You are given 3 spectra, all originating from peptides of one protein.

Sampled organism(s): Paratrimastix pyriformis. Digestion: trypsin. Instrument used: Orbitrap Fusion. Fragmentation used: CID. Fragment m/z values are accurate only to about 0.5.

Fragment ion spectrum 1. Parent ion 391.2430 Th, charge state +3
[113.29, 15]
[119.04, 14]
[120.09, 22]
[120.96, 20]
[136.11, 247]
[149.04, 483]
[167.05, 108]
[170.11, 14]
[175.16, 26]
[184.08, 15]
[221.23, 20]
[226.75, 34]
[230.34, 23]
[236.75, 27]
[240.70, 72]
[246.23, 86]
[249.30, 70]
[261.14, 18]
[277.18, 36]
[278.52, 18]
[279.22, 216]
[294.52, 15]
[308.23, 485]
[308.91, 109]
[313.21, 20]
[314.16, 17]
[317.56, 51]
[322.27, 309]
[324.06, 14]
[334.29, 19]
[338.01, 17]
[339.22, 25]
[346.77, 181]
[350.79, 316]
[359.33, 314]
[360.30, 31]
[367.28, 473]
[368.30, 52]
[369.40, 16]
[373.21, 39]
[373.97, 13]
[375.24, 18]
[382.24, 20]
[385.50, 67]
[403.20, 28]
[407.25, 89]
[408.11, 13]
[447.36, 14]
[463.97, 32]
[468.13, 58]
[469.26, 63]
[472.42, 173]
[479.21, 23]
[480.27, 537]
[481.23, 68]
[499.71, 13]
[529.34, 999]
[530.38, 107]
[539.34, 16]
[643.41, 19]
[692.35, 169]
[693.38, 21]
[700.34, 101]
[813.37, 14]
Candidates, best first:
1) [TMT6plex]-HLYGLLAR (confidence 0.99)
Peaks accounted for:
Y immonium	136.11
y1	175.16
y4(2+)	236.75
b2(2+)	240.70
y2	246.23
b3(2+)	322.27
a1	339.22
y6(2+)	346.77
b4(2+)	350.79
y3	359.33
y3 isotope	360.30
b1	367.28
b1 isotope	368.30
p-H2O(3+)	385.50
y7(2+)	403.20
b5(2+)	407.25
b6(2+)	463.97
y4	472.42
b2	480.27
b2 isotope	481.23
y5	529.34
y5 isotope	530.38
y6	692.35
y6 isotope	693.38
b4	700.34

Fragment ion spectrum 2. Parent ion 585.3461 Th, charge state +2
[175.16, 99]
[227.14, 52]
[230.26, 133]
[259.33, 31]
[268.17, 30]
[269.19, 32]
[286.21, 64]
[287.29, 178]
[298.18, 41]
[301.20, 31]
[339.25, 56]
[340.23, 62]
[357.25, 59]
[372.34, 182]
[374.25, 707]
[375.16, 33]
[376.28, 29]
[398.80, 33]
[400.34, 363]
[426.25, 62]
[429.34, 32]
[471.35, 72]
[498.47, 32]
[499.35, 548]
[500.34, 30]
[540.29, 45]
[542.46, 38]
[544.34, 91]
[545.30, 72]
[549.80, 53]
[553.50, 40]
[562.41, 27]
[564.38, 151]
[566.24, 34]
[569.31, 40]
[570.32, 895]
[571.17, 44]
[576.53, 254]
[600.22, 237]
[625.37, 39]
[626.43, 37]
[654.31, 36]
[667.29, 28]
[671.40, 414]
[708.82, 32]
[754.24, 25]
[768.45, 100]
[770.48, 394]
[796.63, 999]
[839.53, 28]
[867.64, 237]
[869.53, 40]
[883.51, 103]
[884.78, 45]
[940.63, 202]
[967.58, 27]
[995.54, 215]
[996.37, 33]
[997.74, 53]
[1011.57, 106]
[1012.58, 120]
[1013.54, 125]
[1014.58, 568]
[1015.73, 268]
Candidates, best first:
1) [TMT6plex]-GLVAPEAQR (confidence 0.99)
Peaks accounted for:
y1	175.16
a1	259.33
y2-NH3	286.21
b1	287.29
y3-NH3	357.25
a2	372.34
y3	374.25
y3 isotope	375.16
b2	400.34
a3	471.35
b3	499.35
b3 isotope	500.34
a4	542.46
b4	570.32
b4 isotope	571.17
p-H2O(2+)	576.53
y5	600.22
y6-NH3	654.31
y6	671.40
y7	770.48
b6	796.63
a7	839.53
b7	867.64
y8	883.51
a8	967.58
b8	995.54
b8 isotope	996.37

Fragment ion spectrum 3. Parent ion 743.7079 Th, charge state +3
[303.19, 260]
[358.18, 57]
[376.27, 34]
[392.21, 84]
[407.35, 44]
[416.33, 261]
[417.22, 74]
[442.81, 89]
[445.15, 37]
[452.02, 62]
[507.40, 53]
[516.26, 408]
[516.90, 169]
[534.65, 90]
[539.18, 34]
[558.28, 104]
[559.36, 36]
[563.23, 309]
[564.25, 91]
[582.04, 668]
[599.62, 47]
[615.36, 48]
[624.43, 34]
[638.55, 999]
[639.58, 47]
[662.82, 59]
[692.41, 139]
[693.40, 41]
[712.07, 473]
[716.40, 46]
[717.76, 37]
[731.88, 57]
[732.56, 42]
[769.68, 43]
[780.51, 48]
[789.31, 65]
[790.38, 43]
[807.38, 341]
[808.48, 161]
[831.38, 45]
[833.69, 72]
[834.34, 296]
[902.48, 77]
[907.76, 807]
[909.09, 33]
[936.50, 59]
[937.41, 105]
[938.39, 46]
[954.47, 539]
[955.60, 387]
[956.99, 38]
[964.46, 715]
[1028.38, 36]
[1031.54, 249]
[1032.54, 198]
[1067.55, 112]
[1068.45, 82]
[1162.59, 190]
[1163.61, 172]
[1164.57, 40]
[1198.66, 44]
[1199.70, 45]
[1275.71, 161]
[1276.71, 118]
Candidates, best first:
1) [TMT6plex]-QSLGESAEMIFDEFLQR (confidence 0.99)
Peaks accounted for:
y2	303.19
b1	358.18
y3	416.33
b2	445.15
b8-H2O(2+)	507.40
b8(2+)	516.26
y8(2+)	534.65
b3	558.28
b3 isotope	559.36
y4	563.23
y4 isotope	564.25
b9(2+)	582.04
b4	615.36
b10(2+)	638.55
y5	692.41
y5 isotope	693.40
b11(2+)	712.07
a5	716.40
y6-H2O	789.31
y6	807.38
y6 isotope	808.48
b6	831.38
b13(2+)	834.34
b7	902.48
b14(2+)	907.76
y7-NH3	937.41
y7-NH3 isotope	938.39
y7	954.47
y7 isotope	955.60
b15(2+)	964.46
b8	1031.54
b8 isotope	1032.54
y8	1067.55
y8 isotope	1068.45
b9	1162.59
b9 isotope	1163.61
y9	1198.66
b10	1275.71
b10 isotope	1276.71

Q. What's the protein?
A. DNA-directed RNA polymerase III subunit RPC3 (PAPYR_3445, A0ABQ8URR7).

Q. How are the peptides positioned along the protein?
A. QSLGESAEMIFDEFLQR (100-116), GLVAPEAQR (137-145), HLYGLLAR (469-476).

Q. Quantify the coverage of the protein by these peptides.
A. Covered residues: 34/565 (6%).